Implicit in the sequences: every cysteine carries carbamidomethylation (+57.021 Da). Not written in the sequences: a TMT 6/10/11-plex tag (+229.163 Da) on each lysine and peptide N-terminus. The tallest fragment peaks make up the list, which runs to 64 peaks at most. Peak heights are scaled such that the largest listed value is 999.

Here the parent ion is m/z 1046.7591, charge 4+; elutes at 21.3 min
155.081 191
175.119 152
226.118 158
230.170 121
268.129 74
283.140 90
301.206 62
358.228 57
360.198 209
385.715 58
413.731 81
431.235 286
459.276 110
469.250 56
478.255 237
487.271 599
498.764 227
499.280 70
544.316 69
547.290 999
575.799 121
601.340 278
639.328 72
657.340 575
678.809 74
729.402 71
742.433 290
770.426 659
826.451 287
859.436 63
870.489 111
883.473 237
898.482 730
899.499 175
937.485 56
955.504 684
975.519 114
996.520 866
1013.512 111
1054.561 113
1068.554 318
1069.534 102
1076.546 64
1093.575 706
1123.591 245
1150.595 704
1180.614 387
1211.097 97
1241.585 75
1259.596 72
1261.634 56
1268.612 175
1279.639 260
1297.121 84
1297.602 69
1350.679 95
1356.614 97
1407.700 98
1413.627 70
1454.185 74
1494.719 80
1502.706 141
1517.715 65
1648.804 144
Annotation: 175.119 y1 +R, 360.198 y3 +GQ, 431.235 y4 +A, 544.316 y5 +L, 601.340 y6 +G, 729.402 y7 +Q, 826.451 y8 +P, 413.731 y8++, 883.473 y9 +G, 996.520 y10 +P(ox), 498.764 y10++, 1093.575 y11 +P, 547.290 y11++, 1150.595 y12 +G, 575.799 y12++, 1279.639 y13 +E, 1350.679 y14 +A, 1407.700 y15 +G, 1494.719 y16 +S, 1648.804 y18 +GP, 1502.706 y29++, 301.206 b1 +A, 358.228 b2 +G, 487.271 b3 +E, 657.340 b5 +P(ox)G, 770.426 b6 +L, 898.482 b7 +Q, 955.504 b8 +G, 1123.591 b10 +PA, 1180.614 b11 +G, 975.519 b16++, 1068.554 b18++ +GE, 1211.097 b21++ +P(ox)GD, 1268.612 b22++ +D, 1297.121 b23++ +G, 1517.715 b28++, 1076.546 y11-NH3, 1261.634 y13-H2O, 639.328 b5-H2O, 937.485 b8-H2O, 1259.596 b22-H2O++, 459.276 a3, 742.433 a6, 870.489 a7, 155.081 int GP, 226.118 int PQ, 268.129 int GPP(ox), 283.140 int QGP, 230.170 whole tag
Proposed peptides:
#1 AGEP(ox)GLQGPAGP(ox)P(ox)GEKGEP(ox)GDDGPSGAEGPP(ox)GPQGLAGQR (medium)

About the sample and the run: The biological material was derived from Homo sapiens. The sample: material: vitreous humor. Proteins were cut into peptides with trypsin. Mass spectrometer Orbitrap Exploris 480, fragmentation HCD.